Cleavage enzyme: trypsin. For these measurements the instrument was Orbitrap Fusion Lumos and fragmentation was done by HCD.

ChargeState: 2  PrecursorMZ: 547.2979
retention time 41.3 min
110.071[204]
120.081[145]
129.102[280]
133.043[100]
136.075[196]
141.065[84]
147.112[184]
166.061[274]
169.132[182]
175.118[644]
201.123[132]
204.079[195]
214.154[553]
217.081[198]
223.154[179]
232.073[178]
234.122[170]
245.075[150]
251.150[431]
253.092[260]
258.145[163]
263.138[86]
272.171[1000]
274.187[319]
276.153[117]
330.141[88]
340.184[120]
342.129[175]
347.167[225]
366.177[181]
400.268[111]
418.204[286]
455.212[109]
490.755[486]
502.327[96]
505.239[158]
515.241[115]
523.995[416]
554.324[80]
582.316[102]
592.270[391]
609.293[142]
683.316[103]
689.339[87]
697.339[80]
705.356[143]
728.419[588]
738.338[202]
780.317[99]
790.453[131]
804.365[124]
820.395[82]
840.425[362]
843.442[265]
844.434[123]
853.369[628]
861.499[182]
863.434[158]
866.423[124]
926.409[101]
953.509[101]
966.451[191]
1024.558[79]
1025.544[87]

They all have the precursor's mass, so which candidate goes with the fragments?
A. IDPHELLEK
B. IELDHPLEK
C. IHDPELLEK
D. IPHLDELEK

The answer is C.

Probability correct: 0.99
Fragment matches: 110.071 (imm(H)) | 129.102 (y1-18) | 147.112 (y1) | 223.154 (a2) | 251.150 (b2) | 258.145 (y2-18) | 276.153 (y2) | 340.184 (int PEL) | 342.129 (int DPE) | 366.177 (b3) | 455.212 (int DPEL) | 490.755 (y8^2) | 502.327 (y4) | 582.316 (int PELLE) | 592.270 (b5) | 705.356 (b6) | 728.419 (y6) | 843.442 (y7)